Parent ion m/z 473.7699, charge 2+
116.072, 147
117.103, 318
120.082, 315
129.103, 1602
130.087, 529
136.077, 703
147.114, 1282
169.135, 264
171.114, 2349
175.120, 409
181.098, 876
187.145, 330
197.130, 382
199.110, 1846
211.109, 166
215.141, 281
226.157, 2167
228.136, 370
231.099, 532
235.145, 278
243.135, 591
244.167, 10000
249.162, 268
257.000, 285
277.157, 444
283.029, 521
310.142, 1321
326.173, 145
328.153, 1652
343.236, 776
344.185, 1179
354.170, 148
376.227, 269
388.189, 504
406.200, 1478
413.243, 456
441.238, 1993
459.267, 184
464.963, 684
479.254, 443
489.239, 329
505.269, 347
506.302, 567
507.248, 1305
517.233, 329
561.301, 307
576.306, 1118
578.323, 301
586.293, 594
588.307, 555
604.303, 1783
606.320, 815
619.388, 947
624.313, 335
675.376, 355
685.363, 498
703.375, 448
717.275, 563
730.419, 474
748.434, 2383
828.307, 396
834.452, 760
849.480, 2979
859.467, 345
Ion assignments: y1 +K 147.114, y2 +P 244.167, y3 +V 343.236, y4 +Y 506.302, y5 +L 619.388, y6 +E 748.434, y7 +T 849.480, b2 +PT 199.110, b3 +E 328.153, b4 +L 441.238, b5 +Y 604.303, b6 +V 703.375, y1-18 129.103, y1-17 130.087, y2-18 226.157, y6-18 730.419, b2-18 181.098, b3-18 310.142, b5-18 586.293, b6-18 685.363, a2 171.114, a4 413.243, a5 576.306, a6 675.376, internal-VP-28 169.135, internal-VP 197.130, internal-EL-28 215.141, internal-TE 231.099, internal-EL 243.135, internal-LY-28 249.162, internal-LY 277.157, internal-TEL-18 326.173, internal-TEL 344.185, internal-LYV 376.227, internal-ELY-18 388.189, internal-ELY 406.200, internal-ELYV 505.269, internal-TELY 507.248, immonium Y 136.077
Peptide: PTELYVPK
Posterior probability: 99%
Mods: none | Calculated mass: 945.5171 Da | Precursor error: +8.6 ppm | Matched intensity: 83% | Bonds covered: 7 of 7 | Protein: Phosphatidylinositol-3-phosphate phosphatase MTMR7 (MTMR7, Q9Y216) | Location: 162-169 | Precursor neutral mass: 945.525 Da | Order not fixed by the main ion series: none

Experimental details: The sample analysed here came from Homo sapiens. Fragmentation used: HCD.